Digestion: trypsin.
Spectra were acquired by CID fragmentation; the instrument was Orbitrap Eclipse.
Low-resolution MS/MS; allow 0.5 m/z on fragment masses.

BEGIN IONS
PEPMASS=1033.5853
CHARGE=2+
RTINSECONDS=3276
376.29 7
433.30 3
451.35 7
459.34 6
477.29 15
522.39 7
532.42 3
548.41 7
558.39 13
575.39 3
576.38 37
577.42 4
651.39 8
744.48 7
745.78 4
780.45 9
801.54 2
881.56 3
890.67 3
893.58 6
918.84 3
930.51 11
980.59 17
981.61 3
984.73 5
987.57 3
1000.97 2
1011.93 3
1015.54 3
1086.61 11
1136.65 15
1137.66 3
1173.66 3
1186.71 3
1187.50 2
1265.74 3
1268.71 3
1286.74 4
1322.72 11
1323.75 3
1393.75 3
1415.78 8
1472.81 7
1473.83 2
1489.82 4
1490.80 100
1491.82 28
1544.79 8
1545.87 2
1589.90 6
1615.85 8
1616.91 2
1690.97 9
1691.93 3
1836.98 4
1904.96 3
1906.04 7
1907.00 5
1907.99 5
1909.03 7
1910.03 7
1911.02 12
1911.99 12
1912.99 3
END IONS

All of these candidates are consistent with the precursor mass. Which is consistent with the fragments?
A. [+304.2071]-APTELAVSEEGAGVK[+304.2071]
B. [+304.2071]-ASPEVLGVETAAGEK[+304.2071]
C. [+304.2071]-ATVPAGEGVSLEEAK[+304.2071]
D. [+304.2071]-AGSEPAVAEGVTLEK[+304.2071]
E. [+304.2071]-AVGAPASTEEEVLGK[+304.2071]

Candidate C, [+304.2071]-ATVPAGEGVSLEEAK[+304.2071].

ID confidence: near certain, 99%
Marked peaks: y12 (1490.80), b3 (576.38), y12+i (1491.82), y6 (980.59), y8 (1136.65), b2 (477.29), b3-H2O (558.39), b7 (930.51), b9 (1086.61), y10 (1322.72), y14 (1690.97), y4 (780.45), b12 (1415.78), b14 (1615.85), y3 (651.39), b13 (1544.79), a3 (548.41), y1 (451.35), b5 (744.48), b1 (376.29), y12-H2O (1472.81), y2 (522.39), y13 (1589.90), b2-H2O (459.34), y5 (893.58), b3+i (577.42), b11 (1286.74), y6+i (981.61), b11-H2O (1268.71), y8+i (1137.66), b10 (1173.66), b8 (987.57), y14+i (1691.93), y11 (1393.75), y9 (1265.74), y1-H2O (433.30), y10+i (1323.75), b14+i (1616.91), b13+i (1545.87), b6 (801.54)